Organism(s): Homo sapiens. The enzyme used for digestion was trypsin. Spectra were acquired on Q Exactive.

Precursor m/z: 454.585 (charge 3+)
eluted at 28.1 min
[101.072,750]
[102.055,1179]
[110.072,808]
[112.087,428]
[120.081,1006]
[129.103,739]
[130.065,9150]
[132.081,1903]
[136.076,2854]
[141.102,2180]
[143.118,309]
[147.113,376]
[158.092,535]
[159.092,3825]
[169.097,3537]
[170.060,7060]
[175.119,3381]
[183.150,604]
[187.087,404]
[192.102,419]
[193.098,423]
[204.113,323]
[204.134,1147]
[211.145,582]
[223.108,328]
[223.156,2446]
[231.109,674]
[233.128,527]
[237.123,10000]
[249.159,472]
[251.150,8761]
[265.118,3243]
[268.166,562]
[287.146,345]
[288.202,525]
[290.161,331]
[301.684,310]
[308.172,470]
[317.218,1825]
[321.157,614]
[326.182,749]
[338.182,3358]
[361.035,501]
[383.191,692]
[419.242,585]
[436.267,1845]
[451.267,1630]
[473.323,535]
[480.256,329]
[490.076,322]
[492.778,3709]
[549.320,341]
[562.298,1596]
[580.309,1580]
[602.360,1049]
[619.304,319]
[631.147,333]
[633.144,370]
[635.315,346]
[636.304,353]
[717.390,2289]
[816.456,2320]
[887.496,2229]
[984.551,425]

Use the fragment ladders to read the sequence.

The neutral mass calculated from the precursor m/z 454.585 and charge 3+ is 1360.733 Da.

y-ion series, C-terminus onward, starting at 19.018 (water plus a proton):
y1 175.119: +156.101 = R
y2 288.202: +113.083 = L/I
y3 473.323: +185.121 = K(+57.02)
y4 602.360: +129.037 = E
y5 717.390: +115.030 = D
y6 816.456: +99.066 = V
y7 887.496: +71.040 = A
y8 984.551: +97.055 = P
Subtract the last y ion from the whole peptide (MH+): 377.19 = residues left unassigned

Putting the steps together: [377.19]PAVDEK[Carbamidomethyl]LR. This is not a full sequence. I and L are not distinguished.

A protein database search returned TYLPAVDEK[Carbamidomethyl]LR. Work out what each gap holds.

- TYL: calculated 377.195, observed 377.19
The peptide's calculated mass is 1360.735 Da.

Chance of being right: 85%
Peak assignments:
mz,ion
102.06,imm(E)
112.09,imm(R-NH3)
136.08,imm(Y)
158.09,y1-NH3
175.12,y1
237.12,a2
265.12,b2
268.17,int PAV
288.20,y2
301.68,y4^2
383.19,int PAVD
473.32,y3
492.78,y8^2
549.32,y9^2
602.36,y4
717.39,y5
816.46,y6
887.50,y7
984.55,y8